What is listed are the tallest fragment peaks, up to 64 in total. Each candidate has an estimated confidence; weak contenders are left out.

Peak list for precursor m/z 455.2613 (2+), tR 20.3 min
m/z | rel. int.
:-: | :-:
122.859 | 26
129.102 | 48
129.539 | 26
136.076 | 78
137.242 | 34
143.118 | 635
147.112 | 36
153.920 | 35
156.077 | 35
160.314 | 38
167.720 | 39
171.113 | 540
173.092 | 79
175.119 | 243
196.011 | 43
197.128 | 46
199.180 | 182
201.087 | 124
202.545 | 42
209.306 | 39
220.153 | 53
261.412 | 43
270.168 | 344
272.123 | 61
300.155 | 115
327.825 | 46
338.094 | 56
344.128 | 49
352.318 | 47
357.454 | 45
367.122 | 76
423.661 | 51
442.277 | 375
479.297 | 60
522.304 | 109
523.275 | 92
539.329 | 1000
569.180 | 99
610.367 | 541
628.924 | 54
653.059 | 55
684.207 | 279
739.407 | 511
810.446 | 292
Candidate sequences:
  VAEAPPVAR (99%)
PTMs: none
Elemental formula: C40H68N12O12
Calculated monoisotopic mass: 908.5080 Da
Precursor mass error: +0.1 ppm
Intensity explained: 74%
Bond coverage: 6 of 8
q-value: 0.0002
Source protein: Tetratricopeptide repeat protein (THSYN_08270, A0A2K8U7A7)
Order not fixed by the main ion series: P6-A8
What each peak is: 143.12: a2; 171.11: b2; 173.09: internal AE-CO; 175.12: y1; 197.13: internal PV; 201.09: internal AE; 270.17: y5²⁺; 272.12: internal AEA; 300.16: b3; 442.28: y4; 522.30: y5-NH3; 539.33: y5; 610.37: y6; 739.41: y7; 810.45: y8

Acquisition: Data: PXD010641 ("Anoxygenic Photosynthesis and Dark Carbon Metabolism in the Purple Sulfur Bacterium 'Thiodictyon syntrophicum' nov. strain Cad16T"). organism=Candidatus Thiodictyon syntrophicum str. Cad16. The proteins underwent trypsin digestion. Mass spectrometer Q Exactive, fragmentation HCD.